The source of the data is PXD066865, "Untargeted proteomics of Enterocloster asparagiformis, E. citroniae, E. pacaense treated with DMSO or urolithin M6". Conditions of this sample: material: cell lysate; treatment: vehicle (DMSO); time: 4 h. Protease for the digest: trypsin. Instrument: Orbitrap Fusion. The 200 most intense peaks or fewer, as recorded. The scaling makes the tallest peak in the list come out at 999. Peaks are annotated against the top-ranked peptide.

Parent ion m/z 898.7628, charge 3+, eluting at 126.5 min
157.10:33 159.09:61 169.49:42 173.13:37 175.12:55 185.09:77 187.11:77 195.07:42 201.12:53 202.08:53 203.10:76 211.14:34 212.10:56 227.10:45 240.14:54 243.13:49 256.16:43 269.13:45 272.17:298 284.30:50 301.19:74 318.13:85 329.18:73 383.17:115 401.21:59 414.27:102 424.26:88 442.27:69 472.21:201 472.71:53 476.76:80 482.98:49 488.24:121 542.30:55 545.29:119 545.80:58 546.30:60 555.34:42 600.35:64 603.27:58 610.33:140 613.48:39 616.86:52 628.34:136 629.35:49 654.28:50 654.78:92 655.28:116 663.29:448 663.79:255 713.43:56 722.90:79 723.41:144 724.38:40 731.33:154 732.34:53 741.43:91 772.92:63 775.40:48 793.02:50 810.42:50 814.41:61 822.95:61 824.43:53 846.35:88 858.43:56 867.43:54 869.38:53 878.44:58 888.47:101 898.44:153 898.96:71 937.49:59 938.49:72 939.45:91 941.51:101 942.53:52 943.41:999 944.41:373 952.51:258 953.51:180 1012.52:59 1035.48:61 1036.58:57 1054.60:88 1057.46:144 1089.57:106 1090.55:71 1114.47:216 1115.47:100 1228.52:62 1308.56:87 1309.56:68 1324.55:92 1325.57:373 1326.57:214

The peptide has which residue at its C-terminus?
R (arginine).

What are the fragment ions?
y1+ +R (175.12) | y2+ +P (272.17) | y3+ +E (401.21) | y4+ +S (488.24) | y5+ +D (603.27) | y6+ +Q (731.33) | y7+ +D (846.35) | y8+ +P (943.41) | y8++ (472.21) | y9+ +N (1057.46) | y10+ +G (1114.47) | y11+ +N (1228.52) | y12+ +P (1325.57) | y12++ (663.29) | b4+ (329.18) | b5+ +L (442.27) | b6+ +W (628.34) | b7+ +I (741.43) | b9+ +EA (941.51) | b10+ +I (1054.60) | y12-NH3+ (1308.56) | y12-H2O++ (654.28) | y12-NH3++ (654.78) | b5-H2O+ (424.26) | b6-H2O+ (610.33) | b7-H2O+ (723.41) | b10-H2O+ (1036.58) | a4+ (301.19) | a5+ (414.27) | a6+ (600.35) | a7+ (713.43) | int(NS) (202.08) | int(NP) (212.10) | int(EP) (227.10) | int(IE) (243.13) | int(PNG) (269.13) | int(NPNG) (383.17) | immonium W (159.09) | y8++ isotope (472.71) | b6+ isotope (629.35) | y12-NH3++ isotope (655.28) | y12++ isotope (663.79) | y6+ isotope (732.34) | y8+ isotope (944.41) | y10+ isotope (1115.47) | y12-NH3+ isotope (1309.56) | y12+ isotope (1326.57)

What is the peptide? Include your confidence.
#1 GTGLLWIEAINSNPNGNPDQDSEPR - 0.99

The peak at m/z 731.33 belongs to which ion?
The peak at m/z 731.33 is the ion y6+, which here means the last 6 residues (QDSEPR), charge 1+.

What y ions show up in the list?
y1, y2, y3, y4, y5, y6, y7, y8, y9, y10, y11 and y12.

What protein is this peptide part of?
CRISPR-associated protein, CT1132 family (CLOSTASPAR_03710, C0D369, [Clostridium] asparagiforme), residues 9 to 33.